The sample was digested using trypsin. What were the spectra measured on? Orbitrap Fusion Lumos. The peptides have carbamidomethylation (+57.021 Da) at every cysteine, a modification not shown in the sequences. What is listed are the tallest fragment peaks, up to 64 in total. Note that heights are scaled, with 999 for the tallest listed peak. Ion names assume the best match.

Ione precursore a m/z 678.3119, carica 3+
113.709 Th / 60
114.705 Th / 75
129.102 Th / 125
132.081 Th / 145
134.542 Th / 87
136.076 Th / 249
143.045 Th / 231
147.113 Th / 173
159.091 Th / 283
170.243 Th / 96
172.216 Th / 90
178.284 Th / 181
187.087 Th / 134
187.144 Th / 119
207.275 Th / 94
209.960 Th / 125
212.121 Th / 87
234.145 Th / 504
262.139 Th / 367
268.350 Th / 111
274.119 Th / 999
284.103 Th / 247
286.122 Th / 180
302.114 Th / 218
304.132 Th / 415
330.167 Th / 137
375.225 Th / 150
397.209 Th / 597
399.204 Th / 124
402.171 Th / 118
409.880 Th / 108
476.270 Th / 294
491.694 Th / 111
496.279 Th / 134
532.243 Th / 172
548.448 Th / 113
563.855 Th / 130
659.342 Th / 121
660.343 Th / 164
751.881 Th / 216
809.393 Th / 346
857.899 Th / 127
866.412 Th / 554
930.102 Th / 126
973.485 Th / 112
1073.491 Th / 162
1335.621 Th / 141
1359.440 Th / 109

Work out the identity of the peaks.
147.11 [y1+ +K], 234.15 [y2+ +S], 397.21 [y3+ +Y], 496.28 [y4+ +V], 659.34 [y5+ +Y], 973.49 [y7+ +WQ], 751.88 [y11++], 809.39 [y12++ +D], 866.41 [y13++ +N], 302.11 [b2+ +DW], 129.10 [y1-H2O+], 857.90 [y13-NH3++], 284.10 [b2-H2O+], 274.12 [a2+], 136.08 [Imm-Y], 159.09 [Imm-W]

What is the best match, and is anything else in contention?
DWNDMERIWQYVYSK
Confidence in the match: confident, 99%
Other contenders: none

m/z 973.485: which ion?
That peak, m/z 973.485, is y7+: the last 7 residues (WQYVYSK), charge 1+.

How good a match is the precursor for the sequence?
With a calculated m/z of 678.3122, the error comes to -0.5 ppm.

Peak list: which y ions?
y1, y2, y3, y4, y5, y7, y11, y12 and y13.